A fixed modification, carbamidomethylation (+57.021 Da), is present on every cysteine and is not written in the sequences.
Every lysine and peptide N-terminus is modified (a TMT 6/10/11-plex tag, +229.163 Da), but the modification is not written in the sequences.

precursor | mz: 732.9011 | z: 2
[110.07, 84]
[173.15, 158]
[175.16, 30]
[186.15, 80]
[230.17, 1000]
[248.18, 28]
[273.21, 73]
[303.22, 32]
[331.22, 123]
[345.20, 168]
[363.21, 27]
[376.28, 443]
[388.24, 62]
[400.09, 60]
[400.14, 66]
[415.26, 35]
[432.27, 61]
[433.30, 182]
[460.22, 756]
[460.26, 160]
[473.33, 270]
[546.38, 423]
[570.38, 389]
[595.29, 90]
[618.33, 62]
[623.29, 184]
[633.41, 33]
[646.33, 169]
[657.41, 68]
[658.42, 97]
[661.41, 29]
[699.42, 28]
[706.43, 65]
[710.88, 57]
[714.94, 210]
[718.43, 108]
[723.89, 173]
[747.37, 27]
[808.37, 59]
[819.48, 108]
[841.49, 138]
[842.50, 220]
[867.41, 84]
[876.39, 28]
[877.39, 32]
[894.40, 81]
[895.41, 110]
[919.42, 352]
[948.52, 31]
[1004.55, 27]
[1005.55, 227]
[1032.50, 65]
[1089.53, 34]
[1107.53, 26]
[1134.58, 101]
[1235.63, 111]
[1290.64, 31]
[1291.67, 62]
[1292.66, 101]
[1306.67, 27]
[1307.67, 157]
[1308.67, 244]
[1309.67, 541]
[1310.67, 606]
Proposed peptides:
#1 TEGETGDLGK [confident, 99%]
Molecular formula: C56[13C]8H107N13[15N]2O23
Mass error: +0.2 ppm
Bonds covered: 9 of 9
Protein: Chromodomain helicase DNA binding protein 3 (Chd3, A0A8I6GIY0)
Location: 1720-1729
Organism: Rattus norvegicus
Residues whose order the peaks leave open: none
Annotated peaks: cleaved tag = 230.17; a1 = 303.22; b1 = 331.22; y1 = 376.28; a2 = 432.27; y2 = 433.30; b2 = 460.26; y3 = 546.38; a4 = 618.33; b4 = 646.33; y4 = 661.41; y5 = 718.43; p-H2O++ = 723.89; b5 = 747.37; y6 = 819.48; b7 = 919.42; y7 = 948.52; y8 = 1005.55; b8 = 1032.50; b9 = 1089.53; y9 = 1134.58

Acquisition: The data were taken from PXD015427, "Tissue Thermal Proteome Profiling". Source species: Rattus norvegicus. Proteins were proteolysed with trypsin. MS2 spectra: HCD, acquired on Q Exactive.